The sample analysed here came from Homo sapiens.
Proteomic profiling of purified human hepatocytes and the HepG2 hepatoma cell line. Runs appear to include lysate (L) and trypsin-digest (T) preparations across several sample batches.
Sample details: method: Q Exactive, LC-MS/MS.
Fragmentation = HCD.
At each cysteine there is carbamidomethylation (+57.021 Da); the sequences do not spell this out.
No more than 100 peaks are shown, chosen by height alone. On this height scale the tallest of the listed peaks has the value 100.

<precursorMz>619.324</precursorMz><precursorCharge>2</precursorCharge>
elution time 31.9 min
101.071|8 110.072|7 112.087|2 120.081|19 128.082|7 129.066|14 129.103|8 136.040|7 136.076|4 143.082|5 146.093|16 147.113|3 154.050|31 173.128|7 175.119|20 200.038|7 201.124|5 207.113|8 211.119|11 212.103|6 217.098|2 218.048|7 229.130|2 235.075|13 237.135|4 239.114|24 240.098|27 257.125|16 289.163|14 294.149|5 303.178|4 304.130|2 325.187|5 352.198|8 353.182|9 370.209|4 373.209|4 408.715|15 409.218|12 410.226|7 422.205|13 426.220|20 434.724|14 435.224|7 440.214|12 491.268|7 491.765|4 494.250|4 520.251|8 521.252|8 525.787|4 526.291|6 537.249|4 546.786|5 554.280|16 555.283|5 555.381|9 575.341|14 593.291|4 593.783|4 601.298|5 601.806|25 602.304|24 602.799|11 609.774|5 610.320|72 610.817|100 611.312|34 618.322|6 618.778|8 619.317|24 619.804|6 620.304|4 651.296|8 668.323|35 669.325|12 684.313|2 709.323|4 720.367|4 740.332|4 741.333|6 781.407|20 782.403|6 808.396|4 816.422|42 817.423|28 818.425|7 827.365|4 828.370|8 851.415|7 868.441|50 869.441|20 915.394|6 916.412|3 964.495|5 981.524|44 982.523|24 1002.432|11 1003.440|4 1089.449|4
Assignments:
- y1 +R, 175.119
- y2 +N, 289.163
- y3 +H, 426.220
- y4 +Q, 554.280
- y5 +N, 668.323
- y6 +L, 781.407
- y7 +S, 868.441
- y7 2+, 434.724
- y8 +L, 981.524
- y8 2+, 491.268
- b2 +QQ, 257.125
- b3 +L, 370.209
- y4-NH3, 537.249
- y5-NH3, 651.296
- y7-NH3, 851.415
- y8-NH3, 964.495
- y9-NH3 2+, 546.786
- b2-H2O, 239.114
- b2-NH3, 240.098
- b3-H2O, 352.198
- b3-NH3, 353.182
- b4-NH3, 440.214
- a1, 101.071
- a2, 229.130
- prec-H2O 2+, 610.320
- prec-NH3 2+, 610.817
- internal-LS-CO, 173.128
- internal-LS, 201.124
- imm. H, 110.072
- imm. R-NH3, 112.087
- y7 2+ isotope, 435.224
- y8 2+ isotope, 491.765
- y4 isotope, 555.283
- prec-NH3 2+ isotope, 611.312
- y5 isotope, 669.325
- y7 isotope, 869.441
- y8 isotope, 982.523
Peptide: QQLSLNQHNR
Certainty: 99%
Lower-ranked matches: -
Elemental formula: C50H84N20O17
Source protein: NAD kinase 2, mitochondrial (NADK2, Q4G0N4)
Protein positions: 241-250
Taxon: Homo sapiens
Measured neutral mass: 1236.633 Da